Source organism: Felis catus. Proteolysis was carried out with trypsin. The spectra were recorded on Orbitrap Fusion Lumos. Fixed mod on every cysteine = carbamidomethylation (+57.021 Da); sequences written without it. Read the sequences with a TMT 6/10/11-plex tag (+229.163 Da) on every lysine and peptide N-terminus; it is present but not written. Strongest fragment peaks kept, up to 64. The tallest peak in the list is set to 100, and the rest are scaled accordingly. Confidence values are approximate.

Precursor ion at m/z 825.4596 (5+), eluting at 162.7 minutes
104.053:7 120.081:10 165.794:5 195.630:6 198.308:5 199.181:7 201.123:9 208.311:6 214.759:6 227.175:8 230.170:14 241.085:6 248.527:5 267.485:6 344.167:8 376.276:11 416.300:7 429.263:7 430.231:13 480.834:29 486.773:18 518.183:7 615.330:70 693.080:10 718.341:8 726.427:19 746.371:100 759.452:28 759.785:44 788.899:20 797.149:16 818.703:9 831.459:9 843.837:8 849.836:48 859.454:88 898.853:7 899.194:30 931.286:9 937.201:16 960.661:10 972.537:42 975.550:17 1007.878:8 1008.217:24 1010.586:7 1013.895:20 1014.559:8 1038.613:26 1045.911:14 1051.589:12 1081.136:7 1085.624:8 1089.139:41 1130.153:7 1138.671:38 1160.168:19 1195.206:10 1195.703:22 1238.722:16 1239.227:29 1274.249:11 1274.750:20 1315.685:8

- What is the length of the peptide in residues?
  31 residues in total.

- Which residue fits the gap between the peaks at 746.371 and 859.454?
  It works out to 113.083, which fits leucine or isoleucine (L/I) (residue mass 113.084).

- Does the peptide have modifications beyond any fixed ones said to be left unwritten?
  No, there is none to report.

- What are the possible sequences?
  QAADMILLDDNFASIVTGVEEGRLIFDNLKK
P(correct): 0.99
Could also be: nothing close

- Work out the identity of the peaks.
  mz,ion
746.37,b5
859.45,b6
615.33,b4
849.84,y19^3+
759.79,y16^3+ 13C
972.54,b7
1089.14,y15^2+
1138.67,y16^2+
1239.23,y18^2+ 13C
480.83,y4^2+
759.45,y16^3+
1038.61,y14^2+
1195.70,y17^2+ 13C
1274.75,y19^2+ 13C
726.43,y15^3+
1238.72,y18^2+
797.15,y17^3+
230.17,whole tag
1274.25,y19^2+
376.28,y1
960.66,y4
120.08,imm. F
1195.21,y17^2+
201.12,int. SI
831.46,a6
1085.62,b8
1315.69,b10
227.18,int. IL
898.85,y20^3+
429.26,b2
1130.15,y16-NH3^2+
104.05,imm. M
199.18,int. IL-CO

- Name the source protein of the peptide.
  Sodium/potassium-transporting ATPase subunit alpha (ATP1A1, A0ABI8A2Q4), residues 774 to 804 (not unique: other genes encoding it, 2).

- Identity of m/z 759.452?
  m/z 759.452 = y16^3+; the last 16 residues (VTGVEEGRLIFDNLKK), charge 3+.

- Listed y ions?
  y1, y4, y14, y15, y16, y17, y18, y19 and y20.